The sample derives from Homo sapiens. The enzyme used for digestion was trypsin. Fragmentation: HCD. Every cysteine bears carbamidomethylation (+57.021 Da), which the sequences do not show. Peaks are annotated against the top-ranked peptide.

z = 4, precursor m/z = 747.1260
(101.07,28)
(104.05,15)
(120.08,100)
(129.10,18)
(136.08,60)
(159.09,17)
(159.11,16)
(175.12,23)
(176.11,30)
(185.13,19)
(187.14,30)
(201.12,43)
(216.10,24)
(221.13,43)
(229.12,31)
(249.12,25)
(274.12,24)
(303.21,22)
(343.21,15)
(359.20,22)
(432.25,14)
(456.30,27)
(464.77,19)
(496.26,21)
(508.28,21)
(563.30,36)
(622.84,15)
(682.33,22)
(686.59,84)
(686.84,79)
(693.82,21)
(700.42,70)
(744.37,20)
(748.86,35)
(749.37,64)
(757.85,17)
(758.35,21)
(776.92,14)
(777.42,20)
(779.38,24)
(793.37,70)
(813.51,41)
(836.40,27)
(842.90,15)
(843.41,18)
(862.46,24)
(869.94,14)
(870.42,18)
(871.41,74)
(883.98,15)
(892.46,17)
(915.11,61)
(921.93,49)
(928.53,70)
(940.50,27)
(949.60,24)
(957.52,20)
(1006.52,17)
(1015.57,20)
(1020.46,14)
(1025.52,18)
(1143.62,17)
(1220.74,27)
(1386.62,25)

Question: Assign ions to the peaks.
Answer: y(1) 175.12, y(2) 303.21, y(3) 432.25, y(4) 563.30, y(5) 749.37, y(6) 862.46, y(7) 1025.52, y(10) 1386.62, y(10)^2 693.82, y(11)^2 757.85, y(12)^2 793.37, y(13)^2 842.90, y(14)^2 871.41, y(15)^2 921.93, b(3) 343.21, b(4) 456.30, b(6) 700.42, b(7) 813.51, b(8) 928.53, b(8)^2 464.77, b(9) 1015.57, b(9)^2 508.28, b(10) 1143.62, b(11)^2 622.84, y(17)-H2O^2 1020.46, b(17)-NH3^2 892.46, a(2) 159.11, internal LD-CO 201.12, internal SQ 216.10, internal LD 229.12, imm Q 101.07, imm M 104.05, imm F 120.08, imm Y 136.08, imm W 159.09, y(11)^2 13C 758.35

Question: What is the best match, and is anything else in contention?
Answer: SVRLPFLDSQTGVAQSNCYIWMEKR, 99%

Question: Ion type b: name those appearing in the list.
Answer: b3, b4, b6, b7, b8, b9, b10 and b11.

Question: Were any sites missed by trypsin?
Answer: The count is 2, after R3 and K24.